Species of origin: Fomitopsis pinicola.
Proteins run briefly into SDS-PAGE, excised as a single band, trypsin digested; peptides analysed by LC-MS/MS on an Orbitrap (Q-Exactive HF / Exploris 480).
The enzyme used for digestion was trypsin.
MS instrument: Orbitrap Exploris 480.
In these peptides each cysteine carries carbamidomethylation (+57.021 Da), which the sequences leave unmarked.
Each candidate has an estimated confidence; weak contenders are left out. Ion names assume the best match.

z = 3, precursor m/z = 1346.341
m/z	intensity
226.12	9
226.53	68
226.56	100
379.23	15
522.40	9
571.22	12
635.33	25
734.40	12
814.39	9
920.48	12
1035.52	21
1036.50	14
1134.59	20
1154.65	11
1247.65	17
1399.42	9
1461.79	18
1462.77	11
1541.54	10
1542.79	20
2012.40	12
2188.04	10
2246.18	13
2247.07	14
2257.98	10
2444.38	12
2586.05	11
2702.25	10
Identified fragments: 635.33 (y6) | 1035.52 (y9) | 1134.59 (y10) | 1461.79 (y13) | 1247.65 (y11) | 2247.07 (b22) | 2246.18 (y20) | 734.40 (y7) | 920.48 (y8)
Peptide: VVASAATGIATSEPYNCVPQTEDTITLLVDWVSLNSSK (confidence 0.60)
Neutral mass: 4036.001 Da